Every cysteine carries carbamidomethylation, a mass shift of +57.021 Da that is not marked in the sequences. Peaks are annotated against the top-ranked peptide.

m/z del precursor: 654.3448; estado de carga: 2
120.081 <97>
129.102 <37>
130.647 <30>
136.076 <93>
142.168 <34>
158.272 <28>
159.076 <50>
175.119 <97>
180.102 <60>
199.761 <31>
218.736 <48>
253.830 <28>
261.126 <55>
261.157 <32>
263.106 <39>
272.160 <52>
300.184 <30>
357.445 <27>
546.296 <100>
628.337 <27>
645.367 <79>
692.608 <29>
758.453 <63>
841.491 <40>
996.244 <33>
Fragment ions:
y1 175.119
y5 546.296
y6 645.367
y7 758.453
b2 159.076
b3 272.160
y6-17 628.337
y8-64 841.491
Interpretation: TGLMM[+15.9949]LVGSINR
Conf.: 0.70
Runners-up: TGLM[+15.9949]MLVGSINR (0.25)
Protein: NADH dehydrogenase (ndh, B4EVE9) | Organism: Proteus mirabilis

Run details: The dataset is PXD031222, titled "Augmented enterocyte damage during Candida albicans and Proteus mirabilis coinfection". The study's record names Candida albicans and Proteus mirabilis HI4320. Sample conditions: strain: HI4320; medium: KBM cell culture medium; treatment: none (unconditioned medium); time: 5 h. The proteins had been digested by trypsin. Which instrument? Q Exactive HF.